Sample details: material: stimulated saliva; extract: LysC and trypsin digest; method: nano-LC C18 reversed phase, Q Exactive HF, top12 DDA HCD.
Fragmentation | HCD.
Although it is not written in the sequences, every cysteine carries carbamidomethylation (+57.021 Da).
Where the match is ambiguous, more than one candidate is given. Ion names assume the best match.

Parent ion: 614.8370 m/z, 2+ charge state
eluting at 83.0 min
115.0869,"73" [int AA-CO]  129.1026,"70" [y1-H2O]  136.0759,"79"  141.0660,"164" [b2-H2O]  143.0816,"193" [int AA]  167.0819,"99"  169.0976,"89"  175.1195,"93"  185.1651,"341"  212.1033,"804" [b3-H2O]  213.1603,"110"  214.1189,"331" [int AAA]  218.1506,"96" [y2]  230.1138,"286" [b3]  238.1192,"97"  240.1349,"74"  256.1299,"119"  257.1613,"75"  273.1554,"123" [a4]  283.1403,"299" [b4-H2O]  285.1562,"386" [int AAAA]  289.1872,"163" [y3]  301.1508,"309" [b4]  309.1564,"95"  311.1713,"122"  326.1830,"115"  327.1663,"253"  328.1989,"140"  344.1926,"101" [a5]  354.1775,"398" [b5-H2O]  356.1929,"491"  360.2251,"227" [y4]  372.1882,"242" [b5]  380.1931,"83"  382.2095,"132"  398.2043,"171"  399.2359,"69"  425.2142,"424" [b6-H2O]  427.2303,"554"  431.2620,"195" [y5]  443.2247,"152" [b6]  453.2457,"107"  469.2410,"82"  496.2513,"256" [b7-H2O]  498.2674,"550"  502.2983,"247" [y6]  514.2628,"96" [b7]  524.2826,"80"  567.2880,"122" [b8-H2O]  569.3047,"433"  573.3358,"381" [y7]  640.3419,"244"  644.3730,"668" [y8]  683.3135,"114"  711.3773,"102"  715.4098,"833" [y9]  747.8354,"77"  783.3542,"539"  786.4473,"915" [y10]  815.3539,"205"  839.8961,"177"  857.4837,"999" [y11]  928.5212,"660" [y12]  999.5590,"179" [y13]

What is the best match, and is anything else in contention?
ASAAAAAAAAAAAAAK [0.99]

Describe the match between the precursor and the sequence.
+1.9 ppm, based on a calculated m/z of 614.8359.